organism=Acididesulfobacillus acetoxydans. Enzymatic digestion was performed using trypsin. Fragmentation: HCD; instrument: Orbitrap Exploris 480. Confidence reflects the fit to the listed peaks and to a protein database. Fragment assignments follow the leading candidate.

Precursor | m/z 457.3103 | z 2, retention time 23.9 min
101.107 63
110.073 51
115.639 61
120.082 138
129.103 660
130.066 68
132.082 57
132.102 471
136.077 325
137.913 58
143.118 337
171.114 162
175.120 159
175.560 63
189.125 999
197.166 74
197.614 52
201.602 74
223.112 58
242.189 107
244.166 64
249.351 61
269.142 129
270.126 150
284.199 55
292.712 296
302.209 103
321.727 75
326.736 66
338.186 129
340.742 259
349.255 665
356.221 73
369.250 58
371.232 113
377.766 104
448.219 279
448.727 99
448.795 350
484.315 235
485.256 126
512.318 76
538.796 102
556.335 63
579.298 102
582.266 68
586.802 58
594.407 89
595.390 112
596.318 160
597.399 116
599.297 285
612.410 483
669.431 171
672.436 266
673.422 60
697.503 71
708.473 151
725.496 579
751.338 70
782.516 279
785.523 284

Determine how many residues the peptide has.
The peptide is 8 residues long.

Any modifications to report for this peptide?
The answer is no.

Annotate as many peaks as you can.
y1 +L at 132.102, y2 +G at 189.125, y3 +L at 302.209, y6 +KEI at 672.436, y7 +L at 785.523, b2 +KL at 242.189, b5 +KEI at 612.410, b6 +L at 725.496, b7 +G at 782.516, y2-H2O at 171.114, y3-H2O at 284.199, b5-H2O at 594.407, b5-NH3 at 595.390, b6-NH3 at 708.473, a1 at 101.107, a6 at 697.503, prec-NH3++ at 448.795, EIL internal at 356.221, LKE internal at 371.232, LKEI internal at 484.315

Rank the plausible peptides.
KLKEILGL, very high

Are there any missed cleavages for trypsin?
2 (after K1 and K3).

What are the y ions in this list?
y1, y2, y3, y6 and y7.

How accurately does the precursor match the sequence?
Compared with the calculated m/z (457.3077), the error amounts to +5.7 ppm.